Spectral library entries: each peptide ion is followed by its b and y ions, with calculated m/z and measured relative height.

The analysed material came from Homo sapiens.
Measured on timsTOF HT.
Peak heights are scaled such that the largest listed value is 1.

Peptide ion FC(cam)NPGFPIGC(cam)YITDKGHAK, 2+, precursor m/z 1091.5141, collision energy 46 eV
mz:412.230 ab:1.000 y4
mz:540.325 ab:0.437 y5
mz:723.292 ab:0.792 b6
mz:1032.547 ab:0.437 y9
mz:1249.599 ab:0.311 y11

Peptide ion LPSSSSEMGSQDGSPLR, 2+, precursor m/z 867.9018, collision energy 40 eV
mz:298.176 ab:0.271 b3
mz:385.208 ab:0.451 b4
mz:385.256 ab:0.672 y3
mz:472.240 ab:1.000 b5
mz:529.309 ab:0.983 y5
mz:559.272 ab:0.558 b6
mz:688.315 ab:0.598 b7
mz:772.395 ab:0.328 y7
mz:819.355 ab:0.615 b8
mz:916.448 ab:0.320 y9
mz:1047.489 ab:0.410 y10
mz:1176.531 ab:0.205 y11
mz:1206.494 ab:0.426 b12
mz:1263.516 ab:0.877 b13
mz:1263.563 ab:0.475 y12

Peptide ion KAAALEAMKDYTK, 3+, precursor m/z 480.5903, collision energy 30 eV
mz:248.160 ab:0.513 y2
mz:271.176 ab:0.183 b3
mz:342.214 ab:0.445 b4
mz:393.197 ab:0.537 y6^2
mz:411.224 ab:0.613 y3
mz:428.715 ab:0.262 y7^2
mz:455.298 ab:0.071 b5
mz:493.237 ab:0.230 y8^2
mz:515.273 ab:0.199 b10^2
mz:526.251 ab:0.152 y4
mz:549.779 ab:0.345 y9^2
mz:584.340 ab:0.149 b6
mz:585.297 ab:1.000 y10^2
mz:596.805 ab:0.309 b11^2
mz:620.816 ab:0.246 y11^2
mz:654.346 ab:0.259 y5
mz:655.377 ab:0.406 b7
mz:656.334 ab:0.207 y12^2
mz:785.386 ab:0.186 y6
mz:786.418 ab:0.351 b8
mz:856.423 ab:0.278 y7
mz:914.513 ab:0.157 b9
mz:985.466 ab:0.312 y8
mz:1029.540 ab:0.149 b10
mz:1098.550 ab:0.110 y9

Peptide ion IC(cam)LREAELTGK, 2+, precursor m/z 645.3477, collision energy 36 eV
mz:305.182 ab:1.000 y3
mz:418.266 ab:0.272 y4
mz:547.309 ab:0.331 y5
mz:743.387 ab:0.537 b6
mz:872.429 ab:0.574 b7
mz:985.514 ab:0.434 b8
mz:1086.561 ab:0.397 b9
mz:1143.583 ab:0.316 b10

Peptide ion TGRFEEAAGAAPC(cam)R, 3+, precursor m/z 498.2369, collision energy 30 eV
mz:335.150 ab:0.883 y2
mz:396.188 ab:0.883 b7^2
mz:432.202 ab:0.459 y3
mz:503.239 ab:0.847 y4
mz:591.289 ab:0.414 b5
mz:631.298 ab:1.000 y6
mz:720.331 ab:0.567 b6
mz:791.368 ab:0.270 b7
mz:862.405 ab:0.378 b8
mz:990.464 ab:0.478 b10

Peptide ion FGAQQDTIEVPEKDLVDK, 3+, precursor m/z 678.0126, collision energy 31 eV
mz:472.258 ab:0.584 y8^2
mz:521.793 ab:0.624 y9^2
mz:586.314 ab:0.442 y10^2
mz:750.893 ab:0.532 y13^2
mz:814.923 ab:0.513 y14^2
mz:846.457 ab:0.630 y7
mz:878.952 ab:0.753 y15^2
mz:942.981 ab:1.000 y17^2
mz:943.509 ab:0.584 y8
mz:990.453 ab:0.299 b9
mz:1042.578 ab:0.448 y9
mz:1089.521 ab:0.390 b10
mz:1171.620 ab:0.559 y10
mz:1315.616 ab:0.377 b12

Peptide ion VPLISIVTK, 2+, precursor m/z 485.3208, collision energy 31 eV
mz:248.160 ab:0.438 y2
mz:347.229 ab:1.000 y3
mz:547.345 ab:0.859 y5
mz:660.429 ab:0.740 y6
mz:722.481 ab:0.307 b7
mz:773.513 ab:0.318 y7

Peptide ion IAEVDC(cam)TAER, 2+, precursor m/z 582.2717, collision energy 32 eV
mz:304.162 ab:0.537 y2
mz:314.171 ab:0.440 b3
mz:413.239 ab:0.634 b4
mz:476.246 ab:0.686 y4
mz:636.277 ab:0.286 y5
mz:751.304 ab:1.000 y6
mz:850.372 ab:0.309 y7
mz:979.415 ab:0.497 y8
mz:989.424 ab:0.411 b9
mz:1050.452 ab:0.354 y9

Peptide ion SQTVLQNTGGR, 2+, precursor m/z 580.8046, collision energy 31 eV
mz:216.098 ab:0.461 b2
mz:289.162 ab:0.255 y3
mz:504.252 ab:0.400 y5
mz:529.298 ab:0.545 b5
mz:632.311 ab:1.000 y6
mz:745.395 ab:0.461 y7
mz:844.464 ab:0.376 y8
mz:945.511 ab:0.273 y9